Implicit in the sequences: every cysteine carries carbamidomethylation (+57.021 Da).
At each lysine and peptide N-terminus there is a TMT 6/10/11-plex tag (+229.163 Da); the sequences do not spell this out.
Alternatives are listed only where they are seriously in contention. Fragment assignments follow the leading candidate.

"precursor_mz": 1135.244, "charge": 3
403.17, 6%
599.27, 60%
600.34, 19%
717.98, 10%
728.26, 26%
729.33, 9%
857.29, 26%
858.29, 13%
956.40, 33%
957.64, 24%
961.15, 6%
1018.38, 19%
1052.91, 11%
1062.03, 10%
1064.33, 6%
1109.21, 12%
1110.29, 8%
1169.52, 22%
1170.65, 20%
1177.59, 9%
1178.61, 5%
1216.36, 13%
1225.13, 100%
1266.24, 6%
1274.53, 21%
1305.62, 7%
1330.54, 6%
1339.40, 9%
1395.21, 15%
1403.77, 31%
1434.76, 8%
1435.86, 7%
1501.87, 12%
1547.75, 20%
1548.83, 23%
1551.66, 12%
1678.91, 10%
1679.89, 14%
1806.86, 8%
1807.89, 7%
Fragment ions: y3 +VER = 403.17, y5 +PV = 599.27, y6 +E = 728.26, y7 +E = 857.29, y8 +V = 956.40, y10 +NV = 1169.52, b7 = 1064.33, b8 +L = 1177.59, b9 +Q = 1305.62, b10 +E = 1434.76, b10++ = 717.98, b11 +I = 1547.75, b12 +M = 1678.91, b13 +Q = 1806.86, b14++ +N = 961.15, b15++ +N = 1018.38, b20++ = 1274.53, b17-H2O++ = 1109.21, b16-H2O++ or b16-NH3++ = 1052.91, y5 isotope = 600.34, y6 isotope = 729.33, y7 isotope = 858.29, b8 isotope = 1178.61, b10 isotope = 1435.86, b11 isotope = 1548.83, b12 isotope = 1679.89, b13 isotope = 1807.89
Putative IDs:
  AEELFNMLQEIMQNNSINVVEEPVVER: 99%
Chemical formula: C144[13C]4H240N37[15N]O49S2; Monoisotopic mass: 3402.7002 Da; Bond coverage: 15 of 26; Protein match: Fibroblast growth factor receptor substrate 2 (FRS2, Q8WU20); Residues: 94-120; Organism: Homo sapiens; Observed mass: 3402.710 Da; Stretches of unproven order: A1-M7, S16-I17, N18-V19, P23-V24, V25-R27

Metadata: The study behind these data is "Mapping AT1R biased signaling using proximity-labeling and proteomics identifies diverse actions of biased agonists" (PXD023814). The sample was sourced from Homo sapiens. Sample details: material: cells (streptavidin-enriched proximity-labeled proteins); genotype: doxycycline-inducible AT1R-APEX overexpression; extract: biotin-streptavidin enrichment; method: TMT multiplexed labeling, Orbitrap. Peptides were generated by digestion with trypsin. These are CID spectra. MS2 resolution: low (0.5 m/z tolerance).